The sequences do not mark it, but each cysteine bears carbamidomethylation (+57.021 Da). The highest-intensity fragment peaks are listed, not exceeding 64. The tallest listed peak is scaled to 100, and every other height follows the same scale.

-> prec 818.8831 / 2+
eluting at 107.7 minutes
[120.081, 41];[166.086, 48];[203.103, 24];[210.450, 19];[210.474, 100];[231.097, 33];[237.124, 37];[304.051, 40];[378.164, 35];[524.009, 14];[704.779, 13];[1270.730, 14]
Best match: TEFLSFM[Oxidation]NTELAAF
Certainty: 0.85
Not ruled out: n/a
Elemental formula: C75H109N15O24S; Theoretical neutral mass: 1635.7491 Da; Precursor error: +1.6 ppm; Matched intensity: 52%; Bonds covered: 4 of 13; Cleavage: one end was not made by the enzyme
Peak assignments:
y1 +F: 166.086
y2 +A: 237.124
b2 +TE: 231.097
b3 +F: 378.164
a2: 203.103
immonium F: 120.081

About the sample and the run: Enzymatic digestion was performed using trypsin. Instrument | Q Exactive HF.